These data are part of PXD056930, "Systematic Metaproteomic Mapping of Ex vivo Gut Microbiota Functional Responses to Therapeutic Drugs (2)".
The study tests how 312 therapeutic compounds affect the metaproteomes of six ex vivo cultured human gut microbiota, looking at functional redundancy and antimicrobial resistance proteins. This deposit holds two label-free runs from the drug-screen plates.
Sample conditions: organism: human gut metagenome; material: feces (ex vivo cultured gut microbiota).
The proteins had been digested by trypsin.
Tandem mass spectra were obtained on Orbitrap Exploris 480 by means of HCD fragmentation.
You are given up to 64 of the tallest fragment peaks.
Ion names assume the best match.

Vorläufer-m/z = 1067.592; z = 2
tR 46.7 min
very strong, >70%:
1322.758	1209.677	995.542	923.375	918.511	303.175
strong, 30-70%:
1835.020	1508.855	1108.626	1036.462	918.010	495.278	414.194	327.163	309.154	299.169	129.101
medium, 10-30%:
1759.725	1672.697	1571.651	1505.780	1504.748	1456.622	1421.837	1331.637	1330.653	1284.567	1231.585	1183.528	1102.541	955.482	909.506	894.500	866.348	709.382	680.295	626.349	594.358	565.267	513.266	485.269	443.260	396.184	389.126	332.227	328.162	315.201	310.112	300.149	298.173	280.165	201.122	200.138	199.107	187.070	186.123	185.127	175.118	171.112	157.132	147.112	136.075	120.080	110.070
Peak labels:
147.112	y1
332.227	y3
594.358	y5
894.500	y8
995.542	y9
1108.626	y10
1209.677	y11
1322.758	y12
1421.837	y13
1508.855	y14
1835.020	y17
918.010	y17²⁺
187.070	b2
129.101	y1-H2O
315.201	y3-NH3
309.154	internal-PTQ-H2O
327.163	internal-PTQ
414.194	internal-PTQS
513.266	internal-PTQSV
626.349	internal-PTQSVL
136.075	imm(Y)
918.511	y17²⁺ iso1
What it could be: {"DAIPTQSVLTITSNVVYGKK": "secure, 99%"}
Chemical formula: C95H160N24O31
Calculated monoisotopic mass: 2133.1681 Da
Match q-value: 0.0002
Neutral mass: 2133.169 Da
Order not fixed by the main ion series: D1-A2, P4-Q6, S13-V15, V16-Y17, G18-K19